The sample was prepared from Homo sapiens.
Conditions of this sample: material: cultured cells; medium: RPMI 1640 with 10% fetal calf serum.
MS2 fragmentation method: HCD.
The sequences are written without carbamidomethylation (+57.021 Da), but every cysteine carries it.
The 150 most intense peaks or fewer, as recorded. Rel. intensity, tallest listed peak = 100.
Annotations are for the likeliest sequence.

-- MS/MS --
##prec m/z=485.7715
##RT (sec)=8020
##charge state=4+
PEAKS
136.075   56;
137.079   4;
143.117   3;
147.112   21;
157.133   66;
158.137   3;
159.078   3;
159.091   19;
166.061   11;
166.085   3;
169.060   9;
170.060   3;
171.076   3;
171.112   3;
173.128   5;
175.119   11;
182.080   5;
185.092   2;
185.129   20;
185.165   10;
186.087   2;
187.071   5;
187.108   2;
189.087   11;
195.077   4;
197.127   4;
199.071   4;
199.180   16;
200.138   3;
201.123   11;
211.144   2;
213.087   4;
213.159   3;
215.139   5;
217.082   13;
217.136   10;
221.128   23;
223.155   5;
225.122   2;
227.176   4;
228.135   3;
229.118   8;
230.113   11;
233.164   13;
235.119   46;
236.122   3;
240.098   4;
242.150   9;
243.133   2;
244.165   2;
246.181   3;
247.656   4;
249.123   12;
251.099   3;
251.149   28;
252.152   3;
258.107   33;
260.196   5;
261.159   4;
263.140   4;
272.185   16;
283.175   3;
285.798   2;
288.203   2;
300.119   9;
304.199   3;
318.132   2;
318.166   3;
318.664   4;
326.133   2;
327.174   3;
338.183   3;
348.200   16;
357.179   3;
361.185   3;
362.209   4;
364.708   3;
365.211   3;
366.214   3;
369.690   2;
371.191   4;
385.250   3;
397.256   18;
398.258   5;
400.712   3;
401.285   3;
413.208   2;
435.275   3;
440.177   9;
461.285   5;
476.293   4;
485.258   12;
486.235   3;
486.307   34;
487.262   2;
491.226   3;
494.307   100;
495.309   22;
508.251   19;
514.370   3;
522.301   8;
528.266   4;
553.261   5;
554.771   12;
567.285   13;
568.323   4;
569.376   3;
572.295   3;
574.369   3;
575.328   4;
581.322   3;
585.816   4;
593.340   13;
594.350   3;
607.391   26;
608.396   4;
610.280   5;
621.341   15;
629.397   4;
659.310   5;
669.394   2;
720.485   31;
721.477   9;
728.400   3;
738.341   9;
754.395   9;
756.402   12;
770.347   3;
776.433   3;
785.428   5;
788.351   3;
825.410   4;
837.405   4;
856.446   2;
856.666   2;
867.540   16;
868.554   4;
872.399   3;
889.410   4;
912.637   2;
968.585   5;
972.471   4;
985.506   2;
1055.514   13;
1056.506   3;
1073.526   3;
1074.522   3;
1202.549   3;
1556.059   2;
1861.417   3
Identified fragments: y1 = 147.112, y2 = 260.196, y3 = 397.256, y4 = 494.307, y4++ = 247.656, y5 = 607.391, y5++ = 304.199, y6 = 720.485, y7 = 867.540, y8 = 968.585, b2 = 185.129, b4 = 435.275, b5 = 522.301, b6 = 593.340, b7 = 756.402, b9 = 972.471, b10 = 1073.526, y4-H2O = 476.293, b6-H2O = 575.328, b10-H2O = 1055.514, b10-H2O++ = 528.266, a2 = 157.133, internal-SA = 159.078, internal-SE-CO = 189.087, internal-SE-H2O = 199.071, internal-IL-CO = 199.180, internal-LP = 211.144, internal-SE = 217.082, internal-TF-CO = 221.128, internal-LH-CO = 223.155, internal-IL = 227.176, internal-FL-CO = 233.164, internal-PH = 235.119, internal-TF = 249.123, internal-LH = 251.149, internal-FL = 261.159, internal-LHS = 338.183, internal-LPH = 348.200, internal-TFL = 362.209, internal-LLPH = 461.285, imm Y = 136.075, imm Y iso1 = 137.079, a2 iso1 = 158.137, internal-PH iso1 = 236.122, internal-LH iso1 = 252.152, y3 iso1 = 398.258, y4 iso1 = 495.309, y5 iso1 = 608.396, b10 iso1 = 1074.522
Best match: AILHSAYSETFLLPHLK
P(correct): 0.99
Close rivals: n/a
Formula: C92H142N22O24
Precursor error: +0.1 ppm
Explained intensity: 56%
Cleavages seen: 13 of 16
Taxon: Homo sapiens
Precursor neutral mass: 1939.057 Da